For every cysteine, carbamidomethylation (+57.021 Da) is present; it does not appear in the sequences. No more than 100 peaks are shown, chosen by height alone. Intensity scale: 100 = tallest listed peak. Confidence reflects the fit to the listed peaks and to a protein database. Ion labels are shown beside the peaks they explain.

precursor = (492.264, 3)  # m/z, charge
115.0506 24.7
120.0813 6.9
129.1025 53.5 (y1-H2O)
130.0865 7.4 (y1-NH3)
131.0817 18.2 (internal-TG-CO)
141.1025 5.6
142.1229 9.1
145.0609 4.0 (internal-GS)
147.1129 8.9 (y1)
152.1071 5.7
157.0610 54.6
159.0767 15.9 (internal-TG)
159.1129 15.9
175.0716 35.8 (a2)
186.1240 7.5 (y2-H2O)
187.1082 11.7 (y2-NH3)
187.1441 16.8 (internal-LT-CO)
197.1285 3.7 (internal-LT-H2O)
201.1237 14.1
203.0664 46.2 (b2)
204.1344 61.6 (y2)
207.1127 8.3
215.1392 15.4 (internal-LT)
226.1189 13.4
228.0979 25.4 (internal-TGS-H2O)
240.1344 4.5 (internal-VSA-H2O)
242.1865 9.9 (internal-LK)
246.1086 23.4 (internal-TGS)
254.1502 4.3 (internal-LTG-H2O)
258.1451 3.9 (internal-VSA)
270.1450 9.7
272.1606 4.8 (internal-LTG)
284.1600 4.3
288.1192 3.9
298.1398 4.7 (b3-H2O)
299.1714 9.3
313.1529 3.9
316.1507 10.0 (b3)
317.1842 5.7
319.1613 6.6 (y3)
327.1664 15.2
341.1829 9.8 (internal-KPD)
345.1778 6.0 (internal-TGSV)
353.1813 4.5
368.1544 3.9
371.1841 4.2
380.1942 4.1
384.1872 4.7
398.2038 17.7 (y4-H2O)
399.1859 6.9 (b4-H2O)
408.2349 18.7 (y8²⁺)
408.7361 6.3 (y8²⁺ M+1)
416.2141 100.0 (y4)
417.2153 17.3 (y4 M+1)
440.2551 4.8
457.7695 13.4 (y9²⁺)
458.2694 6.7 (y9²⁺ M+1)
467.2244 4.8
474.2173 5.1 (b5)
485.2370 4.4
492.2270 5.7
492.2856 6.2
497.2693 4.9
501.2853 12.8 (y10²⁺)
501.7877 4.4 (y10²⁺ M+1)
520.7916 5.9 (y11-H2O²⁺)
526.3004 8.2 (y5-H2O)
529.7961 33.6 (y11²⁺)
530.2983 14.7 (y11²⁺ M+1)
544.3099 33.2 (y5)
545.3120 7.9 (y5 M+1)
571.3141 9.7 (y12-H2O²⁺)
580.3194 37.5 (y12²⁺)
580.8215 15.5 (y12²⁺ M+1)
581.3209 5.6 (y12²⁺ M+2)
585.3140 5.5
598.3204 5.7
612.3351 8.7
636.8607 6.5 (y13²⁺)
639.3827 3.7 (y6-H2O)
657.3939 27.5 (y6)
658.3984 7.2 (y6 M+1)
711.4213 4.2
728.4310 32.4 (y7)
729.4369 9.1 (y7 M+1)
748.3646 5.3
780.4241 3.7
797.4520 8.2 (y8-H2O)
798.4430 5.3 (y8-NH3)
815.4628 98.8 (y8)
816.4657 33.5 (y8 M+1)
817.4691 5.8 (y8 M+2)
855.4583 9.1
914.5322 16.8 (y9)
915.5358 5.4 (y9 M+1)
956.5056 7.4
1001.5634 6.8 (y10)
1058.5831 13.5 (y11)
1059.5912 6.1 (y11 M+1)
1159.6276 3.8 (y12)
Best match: SDLTGSVSALKPDGK - high
Molecular formula: C62H107N17O24
Intensity explained: 78%
From protein: Outer membrane protein (PBR_0332, D8DXY3)
Residues: 118-132
Taxon: Segatella baroniae
Residues the ladder does not order: S1-D2

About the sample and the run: This sample is of Segatella baroniae B14 origin. Sample details: strain: B14; material: cells; medium: M2-B. Digestion was done with trypsin. Mass spectrometer Q Exactive HF, fragmentation HCD.